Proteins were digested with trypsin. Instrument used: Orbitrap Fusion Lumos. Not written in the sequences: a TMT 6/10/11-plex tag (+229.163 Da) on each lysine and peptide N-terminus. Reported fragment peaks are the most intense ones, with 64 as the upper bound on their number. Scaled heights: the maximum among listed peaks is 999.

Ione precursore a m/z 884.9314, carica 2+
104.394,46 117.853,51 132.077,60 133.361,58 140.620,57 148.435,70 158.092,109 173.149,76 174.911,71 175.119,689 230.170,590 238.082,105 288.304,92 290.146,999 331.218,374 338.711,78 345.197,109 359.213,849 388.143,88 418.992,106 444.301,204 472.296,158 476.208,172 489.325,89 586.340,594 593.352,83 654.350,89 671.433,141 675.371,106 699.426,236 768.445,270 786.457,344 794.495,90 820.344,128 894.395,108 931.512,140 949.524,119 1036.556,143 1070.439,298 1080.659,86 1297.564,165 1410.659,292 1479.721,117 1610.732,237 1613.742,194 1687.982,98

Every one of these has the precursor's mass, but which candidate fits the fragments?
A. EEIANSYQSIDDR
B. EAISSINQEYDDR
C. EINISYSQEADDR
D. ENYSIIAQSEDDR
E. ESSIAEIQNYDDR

Selected: C, EINISYSQEADDR. In terms of matched b and y ions, the counts are 5 for A, 5 for B, 15 for C, 7 for D and 5 for E.

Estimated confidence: 99%
What each peak is:
mz,ion
158.092,y(1)-NH3
175.119,y(1)
230.170,cleaved tag
290.146,y(2)
331.218,a(1)
359.213,b(1)
388.143,y(3)-NH3
444.301,a(2)
472.296,b(2)
476.208,y(4)
586.340,b(3)
671.433,a(4)
699.426,b(4)
768.445,b(5)-H2O
786.457,b(5)
820.344,y(7)
931.512,b(6)-H2O
949.524,b(6)
1036.556,b(7)
1070.439,y(9)
1297.564,y(11)
1410.659,y(12)
1479.721,b(11)